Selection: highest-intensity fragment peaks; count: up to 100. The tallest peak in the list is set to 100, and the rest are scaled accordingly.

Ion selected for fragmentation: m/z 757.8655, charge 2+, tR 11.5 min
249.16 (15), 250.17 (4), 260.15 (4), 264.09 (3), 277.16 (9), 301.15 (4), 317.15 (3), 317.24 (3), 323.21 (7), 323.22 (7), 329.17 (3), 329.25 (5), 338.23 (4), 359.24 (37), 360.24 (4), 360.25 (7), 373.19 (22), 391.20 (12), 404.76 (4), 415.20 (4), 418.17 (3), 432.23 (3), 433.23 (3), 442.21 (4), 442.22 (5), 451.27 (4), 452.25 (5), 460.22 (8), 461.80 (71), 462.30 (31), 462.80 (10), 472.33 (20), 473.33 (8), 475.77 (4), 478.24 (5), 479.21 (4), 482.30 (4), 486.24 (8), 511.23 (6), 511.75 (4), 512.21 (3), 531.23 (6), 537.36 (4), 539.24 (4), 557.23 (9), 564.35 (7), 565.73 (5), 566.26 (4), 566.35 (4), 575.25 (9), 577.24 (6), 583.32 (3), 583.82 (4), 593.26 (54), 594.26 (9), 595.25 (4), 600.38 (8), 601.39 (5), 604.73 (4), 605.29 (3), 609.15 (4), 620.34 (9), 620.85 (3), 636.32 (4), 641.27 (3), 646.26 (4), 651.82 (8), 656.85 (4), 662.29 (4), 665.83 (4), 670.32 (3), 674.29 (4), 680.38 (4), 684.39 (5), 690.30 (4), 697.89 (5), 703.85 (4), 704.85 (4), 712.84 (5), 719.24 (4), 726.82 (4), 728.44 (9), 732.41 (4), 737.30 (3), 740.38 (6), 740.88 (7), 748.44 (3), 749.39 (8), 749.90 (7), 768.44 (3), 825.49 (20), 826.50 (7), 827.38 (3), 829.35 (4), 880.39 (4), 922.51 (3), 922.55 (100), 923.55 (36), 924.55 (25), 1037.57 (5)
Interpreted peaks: 359.24 is y3, 472.33 is y4, 600.38 is y5, 728.44 is y6, 825.49 is y7, 922.55 is y8, 461.80 is y8(2+), 1037.57 is y9, 277.16 is b2, 391.20 is b3, 478.24 is b4, 593.26 is b5, 690.30 is b6, 583.32 is y5-NH3, 373.19 is b3-H2O, 460.22 is b4-H2O, 575.25 is b5-H2O, 249.16 is a2, 360.24 is y3 isotope, 473.33 is y4 isotope, 594.26 is b5 isotope, 826.50 is y7 isotope, 923.55 is y8 isotope
Rank 1: EFNSDPPQQLPSR
Posterior probability: 99%
Mods: none
Monoisotopic mass: 1513.7161 Da
Explained intensity: 54%
Bond coverage: 9 of 12
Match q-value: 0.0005
Protein: HMG2-induced ER-remodeling protein 1 (HER1, Q12276)
Position in protein: 315-327
Species: Saccharomyces cerevisiae
Observed mass: 1513.716 Da
Peptide ends: one end was not made by the enzyme

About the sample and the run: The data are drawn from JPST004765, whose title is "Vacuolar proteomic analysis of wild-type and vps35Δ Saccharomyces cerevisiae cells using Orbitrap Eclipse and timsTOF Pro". Species: Saccharomyces cerevisiae. Label-free proteomics of vacuoles isolated from wild-type and vps35Δ (retromer-deficient) Saccharomyces cerevisiae BY4741 cells harvested at stationary phase. The aim is to identify retromer cargoes that accumulate on vacuoles when retromer fails and that promote vacuolar membrane curvature linked to lipid droplet degradation. Vacuoles isolated from stationary-phase yeast cells; label-free LC-MS/MS acquired on Orbitrap Eclipse and timsTOF Pro for cross-validation. The sample: strain: BY4741; material: isolated vacuoles; genotype: vps35 deletion; time: stationary phase. Protease used: trypsin. The fragment scans are low resolution (about ±0.5 m/z).